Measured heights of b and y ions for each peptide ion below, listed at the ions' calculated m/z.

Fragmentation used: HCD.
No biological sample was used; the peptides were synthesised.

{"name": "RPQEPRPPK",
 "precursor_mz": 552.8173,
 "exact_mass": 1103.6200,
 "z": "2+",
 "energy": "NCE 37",
 "mz_values": [244.166,254.161,341.218,382.712,431.238,474.767,511.262,594.372,723.415,764.416,851.473,948.526],
 "intensity_values": [23.0,28.0,73.0,41.0,10.0,21.0,71.0,100.0,26.0,20.0,12.0,61.0],
 "annotation": ["y2","b2","y3","b6²⁺","b7²⁺","y8²⁺","b4","y5","y6","b6","y7","y8"]}

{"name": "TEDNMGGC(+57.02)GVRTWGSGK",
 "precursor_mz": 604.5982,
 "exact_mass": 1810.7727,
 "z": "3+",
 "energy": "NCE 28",
 "mz_values": [147.113,204.134,231.098,291.166,346.124,348.188,460.167,474.257,534.267,554.272,582.783,591.208,611.293,635.315,676.814,733.835,791.348,855.870,947.506,1221.579],
 "intensity_values": [2.0,3.0,26.0,2.0,6.0,4.0,5.0,2.0,1.0,2.0,10.0,3.0,69.0,1.0,24.0,29.0,100.0,9.0,2.0,2.0],
 "annotation": ["y1","y2","b2","y3","b3","y4","b4","y9²⁺","y5","y10²⁺","y11²⁺","b5","y12²⁺","y6","y13²⁺","y14²⁺","y15²⁺","y16²⁺","y9","y12"]}

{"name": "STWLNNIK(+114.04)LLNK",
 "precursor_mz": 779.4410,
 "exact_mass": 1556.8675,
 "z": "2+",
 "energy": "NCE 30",
 "mz_values": [147.113,189.087,261.156,374.240,375.166,487.324,488.250,535.819,592.362,685.401,716.336,729.462,829.420,842.546,956.589,1070.632,1183.716,1369.795],
 "intensity_values": [18.0,9.0,53.0,34.0,51.0,40.0,9.0,3.0,6.0,21.0,7.0,61.0,12.0,23.0,36.0,100.0,51.0,9.0],
 "annotation": ["y1","b2","y2","y3","b3","y4","b4","y8²⁺","y9²⁺","y10²⁺","b6","y5","b7","y6","y7","y8","y9","y10"]}

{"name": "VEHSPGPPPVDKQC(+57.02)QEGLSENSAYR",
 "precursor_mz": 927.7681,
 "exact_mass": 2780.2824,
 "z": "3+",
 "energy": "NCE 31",
 "mz_values": [175.119,338.182,366.177,401.198,453.209,496.251,607.283,610.294,704.336,739.337,826.369,835.384,892.897,893.415,939.453,990.958,996.474,997.510,1039.484,1088.010,1112.537,1116.521,1125.517,1165.047,1208.563,1253.576,1413.606,1541.665,1669.760,1784.787,1980.908],
 "intensity_values": [14.7,5.9,70.6,2.9,67.6,11.8,11.8,17.7,5.9,11.8,32.3,17.7,8.8,5.9,5.9,11.8,38.2,23.5,38.2,64.7,5.9,29.4,23.5,100.0,20.6,17.7,20.6,8.8,14.7,5.9,2.9],
 "annotation": ["y1","y2","b3","b8²⁺","b4","y4","b6","y5","b7","y6","y7","y14²⁺","y15²⁺","b16²⁺","y8","y17²⁺","y9","b10","y18²⁺","y19²⁺","b11","y20²⁺","y10","y21²⁺","y22²⁺","y11","y12","y13","y14","y15","y17"]}

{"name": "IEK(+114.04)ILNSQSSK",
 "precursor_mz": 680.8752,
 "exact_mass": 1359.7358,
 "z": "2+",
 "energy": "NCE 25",
 "mz_values": [147.113,234.145,243.134,321.177,356.224,449.235,485.272,536.267,559.812,598.356,624.333,650.310,711.440,763.394,825.483,876.479,912.515,1040.573,1118.616,1127.605,1214.638,1247.659],
 "intensity_values": [5.0,7.0,17.0,15.0,11.0,6.0,51.0,24.0,100.0,39.0,35.0,53.0,20.0,87.0,5.0,87.0,2.0,7.0,34.0,3.0,2.0,3.0],
 "annotation": ["y1","y2","b2","y3","b5²⁺","y4","b3","y5","y9²⁺","b4","y10²⁺","y6","b5","y7","b6","y8","b7","b8","y9","b9","b10","y10"]}

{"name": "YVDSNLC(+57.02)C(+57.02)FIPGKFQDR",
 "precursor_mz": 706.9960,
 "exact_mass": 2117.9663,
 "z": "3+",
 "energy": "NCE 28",
 "mz_values": [175.119,263.139,378.166,418.204,424.225,565.273,634.316,692.325,714.332,750.389,770.874,827.895,847.442,871.411,928.925,960.526,978.459,1107.595,1267.625,1427.656],
 "intensity_values": [11.2,24.5,6.1,2.0,20.4,9.2,2.0,2.0,17.3,8.2,10.2,11.2,87.7,23.5,100.0,9.2,11.2,6.1,6.1,5.1],
 "annotation": ["y1","b2","b3","y3","y7²⁺","y4","y10²⁺","b6","y11²⁺","y6","y12²⁺","y13²⁺","y7","y14²⁺","y15²⁺","y8","y16²⁺","y9","y10","y11"]}

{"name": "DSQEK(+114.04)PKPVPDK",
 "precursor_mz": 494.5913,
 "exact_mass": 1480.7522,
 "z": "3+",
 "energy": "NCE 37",
 "mz_values": [147.113,203.066,262.140,278.160,359.193,390.734,458.261,511.803,555.314,576.325,683.409,683.870,780.461,1022.599],
 "intensity_values": [26.0,12.0,16.0,6.0,100.0,3.0,4.0,9.0,32.0,6.0,5.0,3.0,35.0,3.0],
 "annotation": ["y1","b2","y2","y5²⁺","y3","y7²⁺","y4","y8²⁺","y5","y9²⁺","y6","y11²⁺","y7","y8"]}

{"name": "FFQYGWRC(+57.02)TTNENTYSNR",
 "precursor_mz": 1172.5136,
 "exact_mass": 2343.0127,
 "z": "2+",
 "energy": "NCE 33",
 "mz_values": [175.119,295.144,376.194,423.203,539.257,754.348,1098.481,1199.529,1359.559,1590.679],
 "intensity_values": [100.0,66.7,33.3,100.0,33.3,100.0,33.3,33.3,66.7,33.3],
 "annotation": ["y1","b2","y3","b3","y4","y6","y9","y10","y11","b12"]}

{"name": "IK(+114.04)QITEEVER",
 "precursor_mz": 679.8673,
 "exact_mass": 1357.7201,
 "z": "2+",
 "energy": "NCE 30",
 "mz_values": [175.119,304.162,356.229,403.230,484.288,502.256,532.273,597.372,623.325,661.315,762.363,875.447,1003.505,1245.643],
 "intensity_values": [8.0,3.0,16.0,7.0,19.0,4.0,8.0,4.0,37.0,8.0,39.0,43.0,100.0,3.0],
 "annotation": ["y1","y2","b2","y3","b3","y8²⁺","y4","b4","y9²⁺","y5","y6","y7","y8","y9"]}

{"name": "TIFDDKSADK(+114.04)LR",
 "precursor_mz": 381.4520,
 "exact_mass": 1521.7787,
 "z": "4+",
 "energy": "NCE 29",
 "mz_values": [175.119,215.139,288.203,358.706,412.535,466.270,523.783,530.341,581.297,645.368,654.831,716.405,803.437],
 "intensity_values": [53.0,57.0,67.0,2.0,4.0,30.0,43.0,32.0,70.0,36.0,23.0,47.0,100.0],
 "annotation": ["y1","b2","y2","y5²⁺","b10³⁺","y7²⁺","y8²⁺","y3","y9²⁺","y4","y10²⁺","y5","y6"]}

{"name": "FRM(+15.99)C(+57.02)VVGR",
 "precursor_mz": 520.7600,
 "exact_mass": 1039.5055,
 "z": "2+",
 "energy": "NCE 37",
 "mz_values": [175.119,232.140,304.177,306.125,331.209,451.212,590.308,611.243,710.311,737.343,809.380,866.401],
 "intensity_values": [100.0,35.5,40.0,4.4,37.8,4.4,57.8,6.7,13.3,17.8,6.7,8.9],
 "annotation": ["y1","y2","b2","b4²⁺","y3","b3","y5","b4","b5","y6","b6","b7"]}

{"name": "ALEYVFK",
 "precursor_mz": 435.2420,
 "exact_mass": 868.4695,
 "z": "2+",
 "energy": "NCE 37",
 "mz_values": [147.113,185.128,294.181,314.171,393.250,556.313,685.356,798.440],
 "intensity_values": [38.0,25.0,100.0,3.0,18.0,10.0,11.0,2.0],
 "annotation": ["y1","b2","y2","b3","y3","y4","y5","y6"]}

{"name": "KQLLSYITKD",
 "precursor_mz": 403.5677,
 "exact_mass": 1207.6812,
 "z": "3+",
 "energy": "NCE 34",
 "mz_values": [134.045,238.639,257.161,262.140,320.171,363.187,370.245,476.271,483.329,570.361,639.335,726.367,733.424],
 "intensity_values": [10.7,5.4,10.7,80.3,3.6,100.0,53.6,48.2,25.0,21.4,8.9,5.4,8.9],
 "annotation": ["y1","y4²⁺","b2","y2","y5²⁺","y3","b3","y4","b4","b5","y5","y6","b6"]}